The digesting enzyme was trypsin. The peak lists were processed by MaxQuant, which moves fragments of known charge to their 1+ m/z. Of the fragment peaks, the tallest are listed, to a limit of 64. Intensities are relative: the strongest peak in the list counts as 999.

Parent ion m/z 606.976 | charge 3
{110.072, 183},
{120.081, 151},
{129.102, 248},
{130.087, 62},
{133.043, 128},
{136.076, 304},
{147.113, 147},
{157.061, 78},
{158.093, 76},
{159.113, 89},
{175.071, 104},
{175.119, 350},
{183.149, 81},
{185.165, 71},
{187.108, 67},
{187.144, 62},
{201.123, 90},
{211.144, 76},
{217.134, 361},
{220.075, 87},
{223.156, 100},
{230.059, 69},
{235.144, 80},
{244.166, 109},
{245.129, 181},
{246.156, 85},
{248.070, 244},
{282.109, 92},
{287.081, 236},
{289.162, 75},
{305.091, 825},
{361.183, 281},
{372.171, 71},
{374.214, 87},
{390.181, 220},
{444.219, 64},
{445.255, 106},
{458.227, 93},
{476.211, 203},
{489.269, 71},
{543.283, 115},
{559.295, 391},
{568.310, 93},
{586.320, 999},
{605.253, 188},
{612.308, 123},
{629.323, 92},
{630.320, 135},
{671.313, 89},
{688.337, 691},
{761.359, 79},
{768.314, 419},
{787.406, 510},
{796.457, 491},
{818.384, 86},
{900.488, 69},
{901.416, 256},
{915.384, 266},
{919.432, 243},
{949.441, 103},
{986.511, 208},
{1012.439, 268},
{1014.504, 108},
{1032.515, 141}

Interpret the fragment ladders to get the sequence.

The 3+ precursor ion, m/z 606.976, has neutral mass 1817.906 Da.

In the y series, reading runs from the C-terminus and begins at water plus a proton (19.018):
y1 175.119: +156.101 = R
y2 246.156: +71.037 = A
y3 374.214: +128.058 = Q
y4 445.255: +71.041 = A
y5 559.295: +114.040 = N
y6 688.337: +129.042 = E
y7 787.406: +99.069 = V
y8 900.488: +113.082 = L/I
From the last y ion up to MH+: 918.43 = an unassigned stretch

b series (read from the N-terminus; start 1.007, a proton):
b 444.219: +443.212 = an unassigned stretch
b 543.283: +99.064 = V
b 630.320: +87.037 = S
b 761.359: +131.039 = M
b 818.384: +57.025 = G
b 919.432: +101.048 = T
b 1032.515: +113.083 = L/I

Sequence with mass gaps: [gap 443.212]VSMGTLVENAQAR. Read L as L or I.

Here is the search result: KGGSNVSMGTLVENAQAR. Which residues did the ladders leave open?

Gap 443.212 -> KGGSN (443.213)
Total: 1817.905 Da calculated, 1817.906 Da from the precursor.

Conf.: 0.99
Matched peaks:
- y1-NH3, 158.093
- y1, 175.119
- y2, 246.156
- y3, 374.214
- b5, 444.219
- y4, 445.255
- b6, 543.283
- y5, 559.295
- b7-H2O, 612.308
- b7, 630.320
- y6-NH3, 671.313
- y6, 688.337
- b8, 761.359
- y7, 787.406
- b9, 818.384
- y8, 900.488
- b10-H2O, 901.416
- b10, 919.432
- b11-H2O, 1014.504
- b11, 1032.515